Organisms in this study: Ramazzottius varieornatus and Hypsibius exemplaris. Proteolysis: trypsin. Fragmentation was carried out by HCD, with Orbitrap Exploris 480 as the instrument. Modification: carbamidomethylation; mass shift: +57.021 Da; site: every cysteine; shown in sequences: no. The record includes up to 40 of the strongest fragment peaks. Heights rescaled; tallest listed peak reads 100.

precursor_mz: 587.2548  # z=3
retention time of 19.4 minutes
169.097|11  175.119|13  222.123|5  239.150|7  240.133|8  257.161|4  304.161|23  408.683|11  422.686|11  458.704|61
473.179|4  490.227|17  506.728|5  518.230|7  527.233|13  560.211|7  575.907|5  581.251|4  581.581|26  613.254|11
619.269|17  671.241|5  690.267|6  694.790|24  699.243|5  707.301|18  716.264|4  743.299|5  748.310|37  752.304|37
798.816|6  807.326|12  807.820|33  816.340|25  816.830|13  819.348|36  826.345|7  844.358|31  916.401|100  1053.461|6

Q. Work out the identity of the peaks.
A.
  169.097 int. PA
  175.119 y1
  239.150 b2-18
  240.133 b2-17
  257.161 b2
  304.161 y2
  422.686 b7^2
  458.704 y8^2
  473.179 int. YGDH
  490.227 y4
  506.728 b9^2
  518.230 b4-17
  527.233 y9^2
  581.251 precursor-18^3
  581.581 precursor-17^3
  613.254 y11^2
  619.269 y5
  690.267 b6-17
  694.790 y12^2
  707.301 b6
  743.299 y13-18^2
  748.310 y6
  752.304 y13^2
  807.326 y14-18^2
  807.820 y14-17^2
  816.340 y14^2
  819.348 y7
  826.345 b7-18
  844.358 b7
  916.401 y8
  1053.461 y9

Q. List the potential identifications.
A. KQDYGDHPAEEGEER, almost certain, 99%

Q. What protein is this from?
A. Uncharacterized protein (RvY_02313-1, A0A1D1UN19, Ramazzottius varieornatus), residues 90 to 104.

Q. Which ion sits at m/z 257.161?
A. At m/z 257.161: b2, corresponding to the first 2 residues (KQ), charge 1+.